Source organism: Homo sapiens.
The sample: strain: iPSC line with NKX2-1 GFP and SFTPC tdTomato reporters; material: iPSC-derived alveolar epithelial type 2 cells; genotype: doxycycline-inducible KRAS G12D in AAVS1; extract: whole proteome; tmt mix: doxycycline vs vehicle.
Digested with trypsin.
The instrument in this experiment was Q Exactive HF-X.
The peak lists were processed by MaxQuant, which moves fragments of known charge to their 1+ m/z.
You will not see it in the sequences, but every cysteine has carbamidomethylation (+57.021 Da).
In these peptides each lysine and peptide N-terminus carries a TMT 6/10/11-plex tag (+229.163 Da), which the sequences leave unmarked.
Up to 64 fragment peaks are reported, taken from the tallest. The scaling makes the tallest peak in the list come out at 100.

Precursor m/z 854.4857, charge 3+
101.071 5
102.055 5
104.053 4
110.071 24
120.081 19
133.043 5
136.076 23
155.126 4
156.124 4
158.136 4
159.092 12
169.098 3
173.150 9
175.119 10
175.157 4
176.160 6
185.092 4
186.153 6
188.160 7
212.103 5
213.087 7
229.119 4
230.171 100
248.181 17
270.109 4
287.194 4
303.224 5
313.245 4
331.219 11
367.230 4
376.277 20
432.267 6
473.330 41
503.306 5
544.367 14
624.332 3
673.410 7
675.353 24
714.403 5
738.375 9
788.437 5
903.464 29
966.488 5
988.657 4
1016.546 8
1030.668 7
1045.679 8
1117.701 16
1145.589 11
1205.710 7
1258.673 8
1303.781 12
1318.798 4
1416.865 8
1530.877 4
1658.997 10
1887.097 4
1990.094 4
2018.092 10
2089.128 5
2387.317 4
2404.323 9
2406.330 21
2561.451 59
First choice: TTAGDIDIELWSKEAPK
Probability correct: 99%
PTMs: only the fixed ones
Formula: C107[13C]12H192N23[15N]3O35
Theoretical neutral mass: 2560.4357 Da
Precursor mass error: -0.2 ppm
Intensity explained: 62%
Backbone bonds with an ion: 15 of 16
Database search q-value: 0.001
From protein: Spliceosome-associated protein CWC27 homolog (CWC27, Q6UX04)
Position in protein: 19-35
Protein's organism: Homo sapiens
Precursor neutral mass: 2560.435 Da
Order taken from the database: G4-D5
Peaks accounted for:
| m/z | ion |
|---|---|
| 102.055 | imm(E) |
| 159.092 | imm(W) |
| 230.171 | tag ion |
| 303.224 | a1 |
| 331.219 | b1 |
| 376.277 | y1 |
| 432.267 | b2 |
| 473.330 | y2 |
| 503.306 | b3 |
| 544.367 | y3 |
| 673.410 | y4 |
| 675.353 | b5 |
| 788.437 | b6 |
| 903.464 | b7 |
| 1016.546 | b8 |
| 1030.668 | y5 |
| 1117.701 | y6 |
| 1145.589 | b9 |
| 1258.673 | b10 |
| 1303.781 | y7 |
| 1416.865 | y8 |
| 1658.997 | y10 |
| 1887.097 | y12 |
| 1990.094 | a14 |
| 2018.092 | b14 |
| 2089.128 | b15 |
| 2561.451 | parent |